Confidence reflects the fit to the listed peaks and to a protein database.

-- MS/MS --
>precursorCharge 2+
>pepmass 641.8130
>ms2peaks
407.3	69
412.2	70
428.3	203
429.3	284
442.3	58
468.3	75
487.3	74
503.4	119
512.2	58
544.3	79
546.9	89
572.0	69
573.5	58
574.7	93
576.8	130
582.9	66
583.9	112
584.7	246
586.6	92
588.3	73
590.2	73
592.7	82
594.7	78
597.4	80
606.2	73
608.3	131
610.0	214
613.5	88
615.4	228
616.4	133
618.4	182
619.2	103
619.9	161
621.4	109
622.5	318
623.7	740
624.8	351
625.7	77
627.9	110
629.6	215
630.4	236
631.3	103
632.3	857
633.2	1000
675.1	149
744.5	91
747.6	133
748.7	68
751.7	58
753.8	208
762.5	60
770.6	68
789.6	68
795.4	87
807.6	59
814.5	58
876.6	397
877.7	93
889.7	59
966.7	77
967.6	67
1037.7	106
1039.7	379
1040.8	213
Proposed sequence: DKYEEDVASVK
Chance of being right: 99%
Molecular formula: C55H87N13O22
Share of listed intensity explained: 30%
Bonds covered: 7 of 10
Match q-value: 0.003
Order taken from the database: V7-S9, V10-K11
Fragment ions: 633.2 -> parent-H2O++ | 876.6 -> y8 | 1039.7 -> y9 | 584.7 -> y10++ | 1040.8 -> y9 13C | 618.4 -> y6 | 747.6 -> y7 | 503.4 -> y5 | 1037.7 -> b9 | 877.7 -> y8 13C | 407.3 -> b3 | 748.7 -> y7 13C | 762.5 -> b6-H2O

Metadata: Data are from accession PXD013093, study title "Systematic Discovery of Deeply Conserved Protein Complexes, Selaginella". Species: Selaginella moellendorffii. The sample: run type: fraction series; material: green tissue; extract: native protein extract, size exclusion chromatography; fraction: SEC fraction 03. Cleavage enzyme: trypsin. Acquisition instrument: Orbitrap Fusion Lumos. Fragment masses are of low resolution, good to about 0.5 m/z.